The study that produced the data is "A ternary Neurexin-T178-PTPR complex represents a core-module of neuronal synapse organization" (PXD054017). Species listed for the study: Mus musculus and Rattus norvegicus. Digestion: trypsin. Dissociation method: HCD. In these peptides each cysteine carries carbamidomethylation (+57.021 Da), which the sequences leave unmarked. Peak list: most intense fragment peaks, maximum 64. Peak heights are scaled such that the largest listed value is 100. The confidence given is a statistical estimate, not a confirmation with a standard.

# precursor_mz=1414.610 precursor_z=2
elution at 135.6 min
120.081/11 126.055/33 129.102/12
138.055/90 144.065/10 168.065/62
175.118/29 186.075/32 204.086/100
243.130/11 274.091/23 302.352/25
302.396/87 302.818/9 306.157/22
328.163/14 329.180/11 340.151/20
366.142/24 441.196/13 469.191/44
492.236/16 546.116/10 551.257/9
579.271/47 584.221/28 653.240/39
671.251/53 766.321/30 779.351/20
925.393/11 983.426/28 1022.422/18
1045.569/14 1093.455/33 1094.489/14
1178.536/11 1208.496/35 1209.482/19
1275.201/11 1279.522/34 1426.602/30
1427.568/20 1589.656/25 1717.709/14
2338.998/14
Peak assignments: F immonium at 120.081, y1 at 175.118, int LE at 243.130, y2 at 306.157, int QAQ at 328.163, int SLQ at 329.180, b3 at 340.151, a4 at 441.196, b4 at 469.191, y3 at 492.236, y4 at 579.271, b5 at 584.221, b6-H2O at 653.240, b6 at 671.251, b7-H2O at 766.321, y6 at 779.351, b9 at 983.426, y8 at 1022.422, y9 at 1093.455, y10 at 1208.496, y10 iso1 at 1209.482, y11 at 1279.522, y12 at 1426.602, y13 at 1589.656, y14 at 1717.709
Peptide call: [Gln->pyro-Glu]-QDLEDSLQAQQYFADANEAESWMR
Confidence: very strong, 99%
Formula: C121H174N32O45S | Share of listed intensity explained: 51% | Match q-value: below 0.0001 | Observed mass: 2827.205 Da | Order not shown by the fragments: Q1-L3, L7-A9, N17-E18, A19-E20